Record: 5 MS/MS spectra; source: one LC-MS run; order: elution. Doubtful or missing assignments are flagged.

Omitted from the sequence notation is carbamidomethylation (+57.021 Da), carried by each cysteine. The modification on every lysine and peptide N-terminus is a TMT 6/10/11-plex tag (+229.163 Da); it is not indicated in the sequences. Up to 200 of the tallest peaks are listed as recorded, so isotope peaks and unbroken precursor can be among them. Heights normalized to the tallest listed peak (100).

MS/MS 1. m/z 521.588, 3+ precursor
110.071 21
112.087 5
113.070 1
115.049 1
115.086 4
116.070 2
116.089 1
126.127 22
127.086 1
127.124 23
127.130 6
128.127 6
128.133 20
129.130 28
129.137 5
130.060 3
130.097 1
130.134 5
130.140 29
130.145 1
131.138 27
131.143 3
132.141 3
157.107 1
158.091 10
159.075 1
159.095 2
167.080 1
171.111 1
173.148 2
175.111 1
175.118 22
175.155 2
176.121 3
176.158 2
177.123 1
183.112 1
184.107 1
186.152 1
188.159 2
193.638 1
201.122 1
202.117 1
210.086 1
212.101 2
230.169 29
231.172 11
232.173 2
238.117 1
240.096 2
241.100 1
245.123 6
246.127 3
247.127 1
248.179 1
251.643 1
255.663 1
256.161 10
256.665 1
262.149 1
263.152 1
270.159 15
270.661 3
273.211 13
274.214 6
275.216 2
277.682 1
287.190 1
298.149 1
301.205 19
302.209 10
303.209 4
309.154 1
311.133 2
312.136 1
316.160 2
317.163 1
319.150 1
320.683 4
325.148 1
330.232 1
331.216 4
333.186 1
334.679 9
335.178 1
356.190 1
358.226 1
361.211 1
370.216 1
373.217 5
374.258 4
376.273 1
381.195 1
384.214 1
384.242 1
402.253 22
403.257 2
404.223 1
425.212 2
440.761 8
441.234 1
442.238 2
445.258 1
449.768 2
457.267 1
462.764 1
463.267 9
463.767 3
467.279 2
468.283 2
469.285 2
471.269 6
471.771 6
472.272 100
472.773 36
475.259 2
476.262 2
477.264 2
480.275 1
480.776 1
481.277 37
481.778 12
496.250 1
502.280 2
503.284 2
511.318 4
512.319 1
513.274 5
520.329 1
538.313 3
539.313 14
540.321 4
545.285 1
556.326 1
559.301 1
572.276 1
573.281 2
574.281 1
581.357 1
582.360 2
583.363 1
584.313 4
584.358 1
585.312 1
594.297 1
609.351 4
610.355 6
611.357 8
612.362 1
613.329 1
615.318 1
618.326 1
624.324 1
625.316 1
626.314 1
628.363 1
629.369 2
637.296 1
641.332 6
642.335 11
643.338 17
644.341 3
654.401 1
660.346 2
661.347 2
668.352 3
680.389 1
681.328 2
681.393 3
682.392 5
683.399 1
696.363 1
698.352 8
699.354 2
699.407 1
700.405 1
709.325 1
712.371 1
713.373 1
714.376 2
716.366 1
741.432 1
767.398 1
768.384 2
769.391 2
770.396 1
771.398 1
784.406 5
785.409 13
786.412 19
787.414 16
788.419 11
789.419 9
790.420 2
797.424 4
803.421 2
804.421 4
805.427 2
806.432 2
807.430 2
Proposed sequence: TAHEVNAAS(+79.97)PTR [confident]
Share of listed intensity explained: 41% | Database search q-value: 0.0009 | Order not shown by the fragments: A7-S9, P10-T11
Fragment ions: 175.118 y1 +R; 373.217 y3 +PT; 331.216 b1 +T; 402.253 b2 +A; 539.313 b3 +H; 270.159 b3²⁺; 668.352 b4 +E; 334.679 b4²⁺; 384.214 b5²⁺ +V; 441.234 b6²⁺ +N; 157.107 y1-H2O; 158.091 y1-NH3; 356.190 y3-NH3; 442.238 y4-H3PO4; 513.274 y5-H3PO4; 584.313 y6-H3PO4; 698.352 y7-H3PO4; 797.424 y8-H3PO4; 384.242 b2-H2O; 374.258 a2; 511.318 a3; 110.071 imm. H; 112.087 imm. R-NH3; 230.169 tag ion; 126.127 reporter; 127.124 reporter; 127.130 reporter; 128.127 reporter; 128.133 reporter; 129.130 reporter; 129.137 reporter; 130.134 reporter; 130.140 reporter; 130.145 reporter; 131.138 reporter; 131.143 reporter; 132.141 reporter 13C; 159.095 y1-NH3 13C; 176.121 y1 13C; 177.123 y1 13C2; 231.172 tag ion 13C; 232.173 tag ion 13C2; 270.661 b3²⁺ 13C; 335.178 b4²⁺ 13C; 403.257 b2 13C; 512.319 a3 13C; 585.312 y6-H3PO4 13C; 699.354 y7-H3PO4 13C

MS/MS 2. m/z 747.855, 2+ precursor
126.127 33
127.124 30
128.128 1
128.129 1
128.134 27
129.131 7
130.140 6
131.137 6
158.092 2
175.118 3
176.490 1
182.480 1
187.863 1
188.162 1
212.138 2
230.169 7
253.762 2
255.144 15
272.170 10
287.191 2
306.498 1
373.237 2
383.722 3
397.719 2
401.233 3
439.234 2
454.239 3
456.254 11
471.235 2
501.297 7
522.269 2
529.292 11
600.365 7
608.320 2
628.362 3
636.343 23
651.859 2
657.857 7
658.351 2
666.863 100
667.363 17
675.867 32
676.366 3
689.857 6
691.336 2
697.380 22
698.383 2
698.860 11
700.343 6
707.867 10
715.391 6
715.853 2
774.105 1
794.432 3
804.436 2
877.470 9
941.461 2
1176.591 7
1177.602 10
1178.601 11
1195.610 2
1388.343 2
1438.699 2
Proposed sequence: GNQVS(+79.97)PM(+15.99)PSPR [confident]
Share of listed intensity explained: 51% | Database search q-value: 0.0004 | Species: Chlamydomonas reinhardtii | Order not shown by the fragments: P6-M7, P8-S9
Fragment ions: 175.118 y1 +R; 272.170 y2 +P; 456.254 y4 +PS; 700.343 y6 +PM(+15.99); 287.191 b1 +G; 401.233 b2 +N; 529.292 b3 +Q; 628.362 b4 +V; 158.092 y1-NH3; 255.144 y2-NH3; 636.343 y6-CH4SO; 697.380 b5-H3PO4; 794.432 b6-H3PO4; 941.461 b7-H3PO4; 373.237 a2; 501.297 a3; 600.365 a4; 698.860 precursor-H3PO4²⁺; 715.853 precursor-CH4SO²⁺; 230.169 tag ion; 126.127 reporter; 127.124 reporter; 128.128 reporter; 128.129 reporter; 128.134 reporter; 129.131 reporter; 130.140 reporter; 131.137 reporter; 698.383 b5-H3PO4 13C

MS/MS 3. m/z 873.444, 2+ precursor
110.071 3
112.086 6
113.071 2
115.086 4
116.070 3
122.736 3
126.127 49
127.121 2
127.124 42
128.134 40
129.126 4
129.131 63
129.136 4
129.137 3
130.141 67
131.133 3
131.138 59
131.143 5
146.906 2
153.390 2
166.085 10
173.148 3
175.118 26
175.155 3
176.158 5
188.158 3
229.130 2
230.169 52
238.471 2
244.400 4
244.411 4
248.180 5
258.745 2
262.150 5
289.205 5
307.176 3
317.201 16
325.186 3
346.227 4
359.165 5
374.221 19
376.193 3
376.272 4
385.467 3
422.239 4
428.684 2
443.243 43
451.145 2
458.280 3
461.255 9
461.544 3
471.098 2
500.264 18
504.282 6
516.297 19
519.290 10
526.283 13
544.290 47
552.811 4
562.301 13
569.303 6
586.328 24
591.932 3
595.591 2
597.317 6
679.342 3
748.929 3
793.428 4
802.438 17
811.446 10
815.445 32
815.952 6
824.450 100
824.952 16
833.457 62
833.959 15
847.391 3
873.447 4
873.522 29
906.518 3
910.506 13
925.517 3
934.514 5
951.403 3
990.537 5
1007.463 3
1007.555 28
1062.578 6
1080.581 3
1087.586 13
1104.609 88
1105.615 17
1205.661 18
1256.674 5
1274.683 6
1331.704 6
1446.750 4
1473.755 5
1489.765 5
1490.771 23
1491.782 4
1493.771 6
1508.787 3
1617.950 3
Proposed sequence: SGS(+79.97)TPPPVQPLNSR [possible] or SGST(+79.97)PPPVQPLNSR [possible]
Species: Chlamydomonas reinhardtii
Fragment ions for the first candidate: 175.118 y1 +R; 262.150 y2 +S; 376.193 y3 +N; 586.328 y5 +PL; 910.506 y8 +PVQ; 1007.555 y9 +P; 504.282 y9²⁺; 1104.609 y10 +P; 552.811 y10²⁺; 1205.661 y11 +T; 317.201 b1 +S; 374.221 b2 +G; 359.165 y3-NH3; 569.303 y5-NH3; 990.537 y9-NH3; 1087.586 y10-NH3; 1274.683 y12-H3PO4; 1331.704 y13-H3PO4; 443.243 b3-H3PO4; 544.290 b4-H3PO4; 934.514 b8-H3PO4; 1062.578 b9-H3PO4; 289.205 a1; 346.227 a2; 824.450 precursor-H3PO4²⁺; 325.186 int PVQ; 422.239 int PPVQ; 519.290 int PPPVQ; 112.086 imm. R-NH3; 230.169 tag ion; 126.127 reporter; 127.121 reporter; 127.124 reporter; 128.134 reporter; 129.126 reporter; 129.131 reporter; 129.136 reporter; 129.137 reporter; 130.141 reporter; 131.133 reporter; 131.138 reporter; 131.143 reporter; 824.952 precursor-H3PO4²⁺ 13C; 1105.615 y10 13C

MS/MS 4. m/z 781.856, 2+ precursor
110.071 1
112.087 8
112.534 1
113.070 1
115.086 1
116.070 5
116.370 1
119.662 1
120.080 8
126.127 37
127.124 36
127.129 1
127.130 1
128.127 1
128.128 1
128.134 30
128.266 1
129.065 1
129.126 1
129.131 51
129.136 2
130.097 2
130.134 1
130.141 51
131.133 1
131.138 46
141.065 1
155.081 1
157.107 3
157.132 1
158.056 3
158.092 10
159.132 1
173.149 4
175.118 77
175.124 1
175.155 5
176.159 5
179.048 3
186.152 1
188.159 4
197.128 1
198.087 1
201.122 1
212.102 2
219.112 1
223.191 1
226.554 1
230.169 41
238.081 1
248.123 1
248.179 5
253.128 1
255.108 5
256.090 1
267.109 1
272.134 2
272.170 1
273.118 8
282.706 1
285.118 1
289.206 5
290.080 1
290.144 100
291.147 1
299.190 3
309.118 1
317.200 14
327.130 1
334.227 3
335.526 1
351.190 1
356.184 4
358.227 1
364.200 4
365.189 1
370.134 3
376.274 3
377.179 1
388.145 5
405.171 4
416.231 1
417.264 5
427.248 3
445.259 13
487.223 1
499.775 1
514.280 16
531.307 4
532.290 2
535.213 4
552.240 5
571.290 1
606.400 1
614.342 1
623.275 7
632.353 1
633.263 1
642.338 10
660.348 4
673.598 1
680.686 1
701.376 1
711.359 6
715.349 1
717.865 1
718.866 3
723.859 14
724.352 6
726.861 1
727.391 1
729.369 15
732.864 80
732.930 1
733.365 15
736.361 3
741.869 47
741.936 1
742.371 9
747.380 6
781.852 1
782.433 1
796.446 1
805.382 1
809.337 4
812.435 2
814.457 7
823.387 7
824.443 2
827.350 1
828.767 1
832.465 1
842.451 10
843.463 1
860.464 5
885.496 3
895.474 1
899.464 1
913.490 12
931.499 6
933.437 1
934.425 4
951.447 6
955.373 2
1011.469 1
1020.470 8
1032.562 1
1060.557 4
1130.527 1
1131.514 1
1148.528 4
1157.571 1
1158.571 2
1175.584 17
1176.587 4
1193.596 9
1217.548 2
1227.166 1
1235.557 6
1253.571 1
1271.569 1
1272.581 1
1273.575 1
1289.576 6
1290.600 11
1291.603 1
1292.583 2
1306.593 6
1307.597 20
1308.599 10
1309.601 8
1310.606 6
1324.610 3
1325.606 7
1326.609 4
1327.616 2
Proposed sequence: SQS(+79.97)QSLAFDDR [probable]
Share of listed intensity explained: 70% | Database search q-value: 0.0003 | Species: Chlamydomonas reinhardtii | Order not shown by the fragments: none
Fragment ions: 175.118 y1 +R; 290.144 y2 +D; 405.171 y3 +D; 552.240 y4 +F; 623.275 y5 +A; 736.361 y6 +L; 823.387 y7 +S; 951.447 y8 +Q; 317.200 b1 +S; 445.259 b2 +Q; 827.350 b5 +S(+79.97)QS; 1011.469 b7 +LA; 157.107 y1-H2O; 158.092 y1-NH3; 272.134 y2-H2O; 273.118 y2-NH3; 388.145 y3-NH3; 535.213 y4-NH3; 805.382 y7-H2O; 933.437 y8-H2O; 934.425 y8-NH3; 1020.470 y9-H3PO4; 1148.528 y10-H3PO4; 427.248 b2-H2O; 514.280 b3-H3PO4; 642.338 b4-H3PO4; 729.369 b5-H3PO4; 809.337 b5-H2O; 842.451 b6-H3PO4; 913.490 b7-H3PO4; 1060.557 b8-H3PO4; 1175.584 b9-H3PO4; 1290.600 b10-H3PO4; 289.206 a1; 417.264 a2; 732.864 precursor-H3PO4²⁺; 781.852 precursor²⁺; 201.122 int SL; 219.112 int AF; 112.087 imm. R-NH3; 120.080 imm. F; 230.169 tag ion; 126.127 reporter; 127.124 reporter; 127.129 reporter; 127.130 reporter; 128.127 reporter; 128.128 reporter; 128.134 reporter; 129.126 reporter; 129.131 reporter; 129.136 reporter; 130.134 reporter; 130.141 reporter; 131.133 reporter; 131.138 reporter; 291.147 y2 13C; 733.365 precursor-H3PO4²⁺ 13C; 1176.587 b9-H3PO4 13C; 1291.603 b10-H3PO4 13C

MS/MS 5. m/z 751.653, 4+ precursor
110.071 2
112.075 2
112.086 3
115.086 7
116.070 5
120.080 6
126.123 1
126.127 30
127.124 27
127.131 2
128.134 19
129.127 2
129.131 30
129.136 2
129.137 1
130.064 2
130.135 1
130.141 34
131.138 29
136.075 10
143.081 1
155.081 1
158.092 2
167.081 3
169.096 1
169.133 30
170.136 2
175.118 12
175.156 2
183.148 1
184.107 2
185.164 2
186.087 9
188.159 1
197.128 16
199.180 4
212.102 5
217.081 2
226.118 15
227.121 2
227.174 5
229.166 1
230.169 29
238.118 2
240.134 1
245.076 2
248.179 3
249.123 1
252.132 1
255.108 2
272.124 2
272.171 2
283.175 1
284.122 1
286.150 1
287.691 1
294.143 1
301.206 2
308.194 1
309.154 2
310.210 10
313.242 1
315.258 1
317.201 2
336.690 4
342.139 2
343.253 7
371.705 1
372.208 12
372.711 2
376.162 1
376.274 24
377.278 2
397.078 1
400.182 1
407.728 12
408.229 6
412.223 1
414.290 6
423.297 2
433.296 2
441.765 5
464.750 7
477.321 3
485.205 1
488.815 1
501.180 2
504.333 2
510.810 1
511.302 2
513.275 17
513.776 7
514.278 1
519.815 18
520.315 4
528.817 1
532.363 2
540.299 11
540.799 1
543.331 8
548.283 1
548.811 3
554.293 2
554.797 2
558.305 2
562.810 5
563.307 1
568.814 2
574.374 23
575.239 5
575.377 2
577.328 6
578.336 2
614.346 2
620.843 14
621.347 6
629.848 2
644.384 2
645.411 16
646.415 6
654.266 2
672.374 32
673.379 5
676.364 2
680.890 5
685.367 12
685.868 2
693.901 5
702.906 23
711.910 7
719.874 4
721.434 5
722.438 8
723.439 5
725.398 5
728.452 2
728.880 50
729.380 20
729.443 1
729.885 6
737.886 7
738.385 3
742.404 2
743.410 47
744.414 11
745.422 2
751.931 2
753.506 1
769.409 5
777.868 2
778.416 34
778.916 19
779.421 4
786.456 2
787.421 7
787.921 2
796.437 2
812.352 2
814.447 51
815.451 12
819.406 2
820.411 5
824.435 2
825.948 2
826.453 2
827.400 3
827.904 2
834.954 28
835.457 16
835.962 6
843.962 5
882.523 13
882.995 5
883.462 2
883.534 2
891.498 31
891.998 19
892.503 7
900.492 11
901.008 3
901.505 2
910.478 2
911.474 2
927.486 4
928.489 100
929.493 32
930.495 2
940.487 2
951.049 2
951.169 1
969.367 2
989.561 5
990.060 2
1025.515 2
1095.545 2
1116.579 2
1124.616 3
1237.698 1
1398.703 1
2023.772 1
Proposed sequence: LAEEAANPVLLVSESDRPGT(+79.97)APTK [confident]
Share of listed intensity explained: 74% | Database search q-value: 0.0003 | Order not shown by the fragments: P8-V9, S13-T20
Fragment ions: 376.274 y1 +K; 477.321 y2 +T; 574.374 y3 +P; 287.691 y3²⁺; 645.411 y4 +A; 777.868 y12²⁺; 827.400 y13²⁺ +V; 940.487 y15²⁺ +LL; 343.253 b1 +L; 414.290 b2 +A; 543.331 b3 +E; 672.374 b4 +E; 743.410 b5 +A; 814.447 b6 +A; 928.489 b7 +N; 1124.616 b9 +PV; 1237.698 b10 +L; 728.452 y5-H3PO4; 882.523 y7-H3PO4; 441.765 y7-H3PO4²⁺; 519.815 y8-H3PO4²⁺; 577.328 y9-H3PO4²⁺; 620.843 y10-H3PO4²⁺; 685.367 y11-H3PO4²⁺; 728.880 y12-H3PO4²⁺; 778.416 y13-H3PO4²⁺; 834.954 y14-H3PO4²⁺; 891.498 y15-H3PO4²⁺; 989.561 y17-H3PO4²⁺; 725.398 b5-H2O; 796.437 b6-H2O; 910.478 b7-H2O; 315.258 a1; 644.384 a4; 786.456 a6; 900.492 a7; 115.086 int AA-CO; 143.081 int AA; 155.081 int PG; 158.092 int AN-CO; 169.096 int AP; 169.133 int PV-CO; 184.107 int NP-CO; 186.087 int AN; 197.128 int PV; 199.180 int LL-CO; 212.102 int NP; 217.081 int SE; 227.174 int LL; 272.124 int EAA; 310.210 int PVL; 423.297 int PVLL; 112.086 imm. R-NH3; 230.169 tag ion; 126.123 reporter; 126.127 reporter; 127.124 reporter; 127.131 reporter; 128.134 reporter; 129.127 reporter; 129.131 reporter; 129.136 reporter; 129.137 reporter; 130.135 reporter; 130.141 reporter; 131.138 reporter; 170.136 int PV-CO 13C; 377.278 y1 13C; 520.315 y8-H3PO4²⁺ 13C; 575.377 y3 13C; 621.347 y10-H3PO4²⁺ 13C; 646.415 y4 13C; 673.379 b4 13C; 685.868 y11-H3PO4²⁺ 13C; 729.380 y12-H3PO4²⁺ 13C; 729.885 y12-H3PO4²⁺ 13C2; 744.414 b5 13C; 745.422 b5 13C2; 778.916 y13-H3PO4²⁺ 13C; 779.421 y13-H3PO4²⁺ 13C2; 815.451 b6 13C; 827.904 y13²⁺ 13C; 835.457 y14-H3PO4²⁺ 13C; 835.962 y14-H3PO4²⁺ 13C2; 883.534 y7-H3PO4 13C; 891.998 y15-H3PO4²⁺ 13C; 892.503 y15-H3PO4²⁺ 13C2; 929.493 b7 13C; 930.495 b7 13C2; 990.060 y17-H3PO4²⁺ 13C

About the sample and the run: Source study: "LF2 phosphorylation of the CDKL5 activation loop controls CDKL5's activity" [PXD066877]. The sample was taken from Chlamydomonas reinhardtii. Conditions of this sample: method: TMT 6-plex, Q Exactive Plus. Proteins were digested with trypsin. The experiment used HCD for fragmentation.